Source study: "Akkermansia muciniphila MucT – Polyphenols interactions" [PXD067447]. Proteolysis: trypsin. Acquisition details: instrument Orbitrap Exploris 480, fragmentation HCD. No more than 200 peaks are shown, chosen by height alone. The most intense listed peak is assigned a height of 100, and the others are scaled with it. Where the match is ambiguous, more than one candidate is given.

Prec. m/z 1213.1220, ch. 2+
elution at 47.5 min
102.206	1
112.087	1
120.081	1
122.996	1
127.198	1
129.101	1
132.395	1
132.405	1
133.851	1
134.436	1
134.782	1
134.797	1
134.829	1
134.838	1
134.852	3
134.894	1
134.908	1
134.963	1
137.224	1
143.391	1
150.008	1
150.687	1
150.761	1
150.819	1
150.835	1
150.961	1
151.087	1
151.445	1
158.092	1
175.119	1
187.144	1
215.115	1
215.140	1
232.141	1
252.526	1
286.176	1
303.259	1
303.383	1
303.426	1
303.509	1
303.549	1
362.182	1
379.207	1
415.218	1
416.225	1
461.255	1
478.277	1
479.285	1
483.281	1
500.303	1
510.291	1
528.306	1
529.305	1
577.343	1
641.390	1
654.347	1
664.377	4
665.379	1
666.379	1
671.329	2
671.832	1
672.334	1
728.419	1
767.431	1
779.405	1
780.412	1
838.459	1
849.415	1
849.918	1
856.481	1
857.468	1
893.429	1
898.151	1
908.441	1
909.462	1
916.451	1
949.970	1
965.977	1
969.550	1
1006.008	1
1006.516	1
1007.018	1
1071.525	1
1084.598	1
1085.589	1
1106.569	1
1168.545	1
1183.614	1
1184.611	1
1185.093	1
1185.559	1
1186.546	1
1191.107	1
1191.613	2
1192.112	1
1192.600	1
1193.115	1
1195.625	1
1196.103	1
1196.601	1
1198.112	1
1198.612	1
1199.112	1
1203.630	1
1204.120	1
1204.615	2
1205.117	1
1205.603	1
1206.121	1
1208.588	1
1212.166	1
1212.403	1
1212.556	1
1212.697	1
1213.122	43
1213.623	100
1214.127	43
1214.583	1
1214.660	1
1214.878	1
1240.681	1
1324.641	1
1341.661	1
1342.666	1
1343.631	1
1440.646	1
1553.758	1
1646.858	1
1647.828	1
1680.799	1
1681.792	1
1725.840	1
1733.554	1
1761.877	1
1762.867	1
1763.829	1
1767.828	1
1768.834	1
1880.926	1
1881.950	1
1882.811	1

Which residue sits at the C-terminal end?
Arginine, R.

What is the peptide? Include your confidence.
TLAEILSGAIDRNYEDSVVFGR, near certain

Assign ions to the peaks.
175.119 → y1
232.141 → y2
379.207 → y3
478.277 → y4
577.343 → y5
664.377 → y6
779.405 → y7
908.441 → y8
1071.525 → y9
1185.559 → y10
1341.661 → y11
671.329 → y11++
849.415 → y15++
1006.008 → y18++
215.140 → b2
286.176 → b3
415.218 → b4
528.306 → b5
641.390 → b6
728.419 → b7
856.481 → b9
969.550 → b10
1084.598 → b11
1240.681 → b12
1646.858 → b15
1761.877 → b16
158.092 → y1-NH3
215.115 → y2-NH3
362.182 → y3-NH3
461.255 → y4-NH3
1168.545 → y10-NH3
1324.641 → y11-NH3
1680.799 → y15-NH3
1767.828 → y16-NH3
1880.926 → y17-NH3
510.291 → b5-H2O
767.431 → b8-H2O
838.459 → b9-H2O
916.451 → b17-NH3++
965.977 → b18-NH3++
187.144 → a2
1212.697 → a12
1204.120 → parent-H2O++
1204.615 → parent-NH3++
1213.122 → parent++
112.087 → R-NH3 immonium
120.081 → F immonium
416.225 → b4 iso1
479.285 → y4 iso1
529.305 → b5 iso1
665.379 → y6 iso1
666.379 → y6 iso2
671.832 → y11++ iso1
672.334 → y11++ iso2
780.412 → y7 iso1
849.918 → y15++ iso1
1006.516 → y18++ iso1
1007.018 → y18++ iso2
1205.117 → parent-NH3++ iso1
1213.623 → parent++ iso1
1214.127 → parent++ iso2
1342.666 → y11 iso1
1681.792 → y15-NH3 iso1
1762.867 → b16 iso1
1768.834 → y16-NH3 iso1

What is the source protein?
4-hydroxy-tetrahydrodipicolinate reductase (dapB, B2UMF1), residues 146 to 167.

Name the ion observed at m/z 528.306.
m/z 528.306 is labelled b5, which refers to the first 5 residues (TLAEI), charge 1+.

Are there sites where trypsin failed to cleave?
1, after R12.

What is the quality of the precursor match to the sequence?
+0.4 ppm, based on a calculated m/z of 1213.1215.